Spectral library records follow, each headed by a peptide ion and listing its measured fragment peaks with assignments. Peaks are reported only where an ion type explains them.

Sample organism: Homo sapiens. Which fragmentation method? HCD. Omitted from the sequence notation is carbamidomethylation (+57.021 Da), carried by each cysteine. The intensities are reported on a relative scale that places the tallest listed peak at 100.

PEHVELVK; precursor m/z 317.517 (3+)
  110.073	100 [Imm-H]
  129.104	66 [y1-H2O]
  130.088	70 [y1-NH3]
  147.115	77 [y1]
  182.587	4 [b3++]
  185.167	15 [int LV-CO]
  199.110	3 [a2]
  201.125	10 [int VE-CO]
  209.094	7 [b2-H2O]
  209.143	6 [int HV-CO]
  211.111	2 [int VE-H2O]
  213.162	4 [int LV]
  215.142	15 [int EL-CO]
  225.126	4 [int EL-H2O]
  227.106	4 [b2]
  228.174	6 [y2-H2O]
  229.121	15 [int VE]
  229.157	1 [y2-NH3]
  237.138	8 [int HV]
  239.116	7 [int EH-CO]
  243.137	21 [int EL]
  246.184	42 [y2]
  249.101	31 [int EH-H2O]
  267.112	30 [int EH]
  294.196	1 [y5++]
  296.643	8 [b5++]
  324.196	1 [int VEL-H2O]
  336.171	4 [a3]
  342.208	14 [int VEL]
  346.155	11 [b3-H2O]
  348.171	14 [int EHV-H2O]
  353.187	3 [b6++]
  359.270	26 [y3]
  362.724	4 [y6++]
  364.166	99 [b3]
  366.182	18 [int EHV]
  418.241	5 [y7-H2O++]
  427.248	1 [y7++]
  435.241	7 [a4]
  463.236	21 [b4]
  470.303	24 [y4-H2O]
  479.269	7 [int HVEL]
  488.314	40 [y4]
  495.224	10 [int EHVE]
  574.270	5 [b5-H2O]
  587.384	17 [y5]
  592.279	58 [b5]
  677.367	8 [a6]
  687.356	5 [b6-H2O]
  705.365	21 [b6]
Estimated confidence: very high, 99%

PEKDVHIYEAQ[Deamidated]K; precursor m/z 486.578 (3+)
  110.071	21 [Imm-H]
  129.102	82 [y1-H2O]
  130.086	47 [y1-NH3]
  136.075	17 [Imm-Y]
  147.112	51 [y1]
  199.107	60 [a2]
  201.086	7 [int EA]
  223.154	8 [int HI-CO]
  227.101	36 [b2]
  237.134	34 [int VH]
  244.128	11 [int KD]
  249.158	6 [int IY-CO]
  251.149	8 [int HI]
  258.144	25 [y2-H2O]
  265.117	7 [int YE-CO]
  276.154	18 [y2]
  277.154	6 [int IY]
  293.112	20 [int YE]
  347.191	38 [y3]
  350.218	12 [int VHI]
  352.160	11 [int DVH]
  353.678	59 [b6++]
  355.159	8 [int EKD-H2O]
  355.197	6 [b3]
  364.149	13 [int YEA]
  373.169	8 [int EKD]
  406.197	3 [int IYE]
  410.221	26 [b7++]
  445.223	52 [y7++]
  452.211	16 [b4-H2O]
  454.225	6 [y11+++]
  458.220	7 [y4-H2O]
  465.244	3 [int DVHI]
  470.222	44 [b4]
  476.232	20 [y4]
  480.255	24 [int KDVH]
  491.756	10 [b8++]
  493.191	6 [int YEAQ[Deamidated]]
  494.757	43 [y8++]
  543.263	9 [y9-H2O++]
  552.269	15 [y9++]
  556.274	27 [b9++]
  591.791	26 [b10++]
  607.798	3 [y10-NH3++]
  616.317	48 [y10++]
  639.296	100 [y5]
  656.312	12 [b11++]
  671.834	43 [y11-H2O++]
  678.353	9 [a6]
  680.836	44 [y11++]
  706.348	35 [b6]
  752.379	97 [y6]
  819.433	13 [b7]
  889.436	30 [y7]
  988.506	12 [y8]
  1085.526	13 [y9-H2O]
  1103.536	16 [y9]
Estimated confidence: very high, 99%

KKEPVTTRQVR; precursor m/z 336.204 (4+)
  129.103	4 [b2++]
  169.134	1 [int PV-CO]
  175.119	5 [y1]
  185.111	1 [b3-NH3++]
  197.129	2 [int PV]
  233.637	3 [b4-NH3++]
  240.172	3 [b2-NH3]
  283.170	1 [b5-NH3++]
  319.526	3 [y8+++]
  330.201	15 [y5++]
  331.948	10 [p-NH3++++]
  332.198	6 [p-NH3++++ iso1]
  369.214	4 [b3-NH3]
  371.720	3 [y6-H2O++]
  372.215	5 [y6-NH3++]
  380.724	100 [y6++]
  402.247	1 [y3]
  405.239	1 [y10+++]
  430.258	12 [y7++]
  470.275	1 [y8-NH3++]
  478.785	10 [y8++]
Estimated confidence: very high, 99%

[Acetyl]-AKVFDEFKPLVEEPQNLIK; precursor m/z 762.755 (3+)
  101.071	9 [Imm-Q]
  102.055	11 [Imm-E]
  120.081	47 [Imm-F]
  129.102	100 [y1-H2O]
  130.086	14 [y1-NH3]
  147.112	24 [y1]
  171.113	9 [b3++]
  187.143	13 [y3++]
  214.155	8 [a2]
  224.138	15 [b2-H2O]
  242.149	27 [b2]
  260.196	10 [y2]
  310.211	12 [int PLV]
  340.160	19 [int PQN]
  341.218	25 [b3]
  392.144	10 [int FDE]
  439.256	10 [int PLVE]
  453.245	14 [int PQNL]
  488.284	26 [b4]
  552.791	9 [b9++]
  568.297	8 [int PLVEE]
  585.297	6 [b5-H2O]
  603.312	44 [b5]
  640.358	6 [y11++]
  712.435	47 [y6]
  732.353	26 [b6]
  787.903	8 [b13++]
  788.408	10 [b13++ iso1]
  823.465	6 [y7-H2O]
  841.480	12 [y7]
  851.432	15 [a7]
  861.421	7 [b7-H2O]
  879.423	23 [b7]
  900.470	7 [b15++]
  952.513	8 [y8-H2O]
  970.514	30 [y8]
  1007.515	25 [b8]
  1069.587	29 [y9]
  1182.675	9 [y10]
  1279.726	26 [y11]
Estimated confidence: very high, 99%

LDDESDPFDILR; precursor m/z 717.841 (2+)
  102.055	6 [Imm-E]
  120.081	12 [Imm-F]
  158.093	1 [y1-NH3]
  175.119	18 [y1]
  185.055	2 [int SD-H2O]
  199.070	2 [int ES-H2O]
  201.123	20 [a2]
  203.065	2 [int SD]
  217.081	9 [int ES]
  227.066	1 [int DE-H2O]
  229.118	26 [b2]
  231.060	9 [int DD]
  245.076	19 [int DE]
  271.175	1 [y2-NH3]
  288.202	7 [y2]
  314.097	4 [int DES-H2O]
  332.107	5 [int DES]
  342.091	2 [int DDE-H2O]
  344.144	21 [b3]
  360.102	6 [int DDE]
  360.154	7 [int DPF]
  380.719	4 [y6++]
  401.285	16 [y3]
  455.176	1 [b4-H2O]
  475.180	1 [int DPFD]
  516.312	4 [y4]
  542.207	1 [b5-H2O]
  663.379	4 [y5]
  742.422	1 [y6-H2O]
  743.403	2 [y6-NH3]
  760.433	100 [y6]
  875.459	10 [y7]
  962.491	18 [y8]
  1206.562	10 [y10]
  1321.578	8 [y11]
Estimated confidence: very high, 99%

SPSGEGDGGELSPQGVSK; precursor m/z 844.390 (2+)
  129.102	6 [y1-H2O]
  130.086	2 [y1-NH3]
  147.113	5 [y1]
  157.097	20 [a2]
  167.080	2 [b2-H2O]
  185.091	22 [b2]
  187.071	3 [int GE]
  216.134	5 [y2-H2O]
  226.118	5 [int PQ]
  234.144	44 [y2]
  242.112	3 [int PSG]
  254.112	6 [b3-H2O]
  272.122	5 [b3]
  283.139	5 [int PQG]
  311.133	5 [b4-H2O]
  329.143	5 [b4]
  333.212	6 [y3]
  371.155	10 [int PSGE]
  382.207	5 [int PQGV]
  390.232	22 [y4]
  430.194	6 [a5]
  440.176	10 [b5-H2O]
  458.188	20 [b5]
  469.239	10 [int PQGVS]
  501.267	4 [y10++]
  515.208	5 [b6]
  518.289	3 [y5]
  543.204	3 [int PSGEGD]
  615.344	100 [y6]
  630.231	22 [b7]
  702.375	54 [y7]
  708.839	4 [y15++]
  743.341	11 [y16-H2O++]
  752.342	4 [y16++]
  791.867	4 [y17-H2O++]
  800.877	24 [y17++]
  815.458	23 [y8]
  835.382	24 [p-H2O++]
  855.317	3 [b10-H2O]
  873.322	10 [b10]
  944.506	5 [y9]
  968.389	6 [b11-H2O]
  986.403	15 [b11]
  1001.513	12 [y10]
  1058.546	39 [y11]
  1073.425	20 [b12]
  1173.570	14 [y12]
  1230.590	42 [y13]
  1359.636	12 [y14]
  1416.654	13 [y15]
  1454.636	4 [b16]
  1503.685	12 [y16]
Estimated confidence: very high, 99%